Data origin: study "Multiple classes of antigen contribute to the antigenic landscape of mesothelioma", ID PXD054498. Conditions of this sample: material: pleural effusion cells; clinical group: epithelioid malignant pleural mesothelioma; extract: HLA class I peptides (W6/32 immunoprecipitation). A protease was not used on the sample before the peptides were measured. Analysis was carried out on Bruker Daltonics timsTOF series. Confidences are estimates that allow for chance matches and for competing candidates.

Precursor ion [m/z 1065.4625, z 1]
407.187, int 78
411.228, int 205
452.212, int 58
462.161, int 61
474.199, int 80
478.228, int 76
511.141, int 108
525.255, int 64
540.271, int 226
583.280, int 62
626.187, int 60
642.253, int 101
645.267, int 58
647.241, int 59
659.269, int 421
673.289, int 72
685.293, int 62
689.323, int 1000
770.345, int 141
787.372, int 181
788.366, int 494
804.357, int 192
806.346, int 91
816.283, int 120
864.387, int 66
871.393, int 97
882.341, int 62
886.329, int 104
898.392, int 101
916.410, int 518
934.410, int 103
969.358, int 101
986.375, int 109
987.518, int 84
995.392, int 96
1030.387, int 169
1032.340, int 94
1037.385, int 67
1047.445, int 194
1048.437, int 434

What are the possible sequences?
FNDPNAKEM
Assignment confidence: confident

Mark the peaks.
- y6, 689.323
- b8, 916.410
- precursor-NH3, 1048.437
- b6, 659.269
- internal PNAKE, 540.271
- internal PNAK, 411.228
- precursor-H2O, 1047.445
- y7, 804.357
- b7, 787.372
- b7-NH3, 770.345
- b6-NH3, 642.253
- b8-H2O, 898.392
- b4, 474.199
- y3, 407.187
- y4, 478.228

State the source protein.
Zinc finger RNA-binding protein (ZFR, Q96KR1), residues 591 to 599.

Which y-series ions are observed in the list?
y3, y4, y6 and y7.

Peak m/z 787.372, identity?
mz=787.372; ion=b7; description=the first 7 residues (FNDPNAK), charge 1+

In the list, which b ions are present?
b4, b6, b7 and b8.